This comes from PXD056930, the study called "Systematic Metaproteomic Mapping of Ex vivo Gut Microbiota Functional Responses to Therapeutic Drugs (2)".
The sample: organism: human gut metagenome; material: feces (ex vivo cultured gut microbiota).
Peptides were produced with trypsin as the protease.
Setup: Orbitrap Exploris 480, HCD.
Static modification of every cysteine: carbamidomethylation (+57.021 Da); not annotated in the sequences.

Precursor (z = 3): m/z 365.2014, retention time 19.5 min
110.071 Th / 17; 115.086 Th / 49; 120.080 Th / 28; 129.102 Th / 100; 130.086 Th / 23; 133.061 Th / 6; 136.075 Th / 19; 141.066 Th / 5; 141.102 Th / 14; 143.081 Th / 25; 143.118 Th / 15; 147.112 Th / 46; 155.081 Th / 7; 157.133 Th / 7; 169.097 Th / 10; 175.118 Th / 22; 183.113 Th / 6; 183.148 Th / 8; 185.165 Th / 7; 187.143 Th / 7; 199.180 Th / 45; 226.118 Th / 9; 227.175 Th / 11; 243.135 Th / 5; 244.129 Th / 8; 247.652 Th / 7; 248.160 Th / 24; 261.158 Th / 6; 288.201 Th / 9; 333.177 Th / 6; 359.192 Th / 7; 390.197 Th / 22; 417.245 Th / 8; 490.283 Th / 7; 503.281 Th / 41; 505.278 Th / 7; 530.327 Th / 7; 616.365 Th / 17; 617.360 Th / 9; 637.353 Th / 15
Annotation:
129.102,y(1)-H2O
115.086,a(2)
147.112,y(1)
120.080,imm(F)
143.081,b(2)
248.160,y(2)
130.086,y(1)-NH3
637.353,y(5)
359.192,parent-H2O+++
490.283,y(4)
Putative IDs:
1. AAADKFLETK (99%)
Mods: none
Matched intensity: 47%
Backbone bonds with an ion: 5 of 9
Precursor neutral mass: 1092.582 Da
Order not shown by the fragments: A3-K5, L7-E8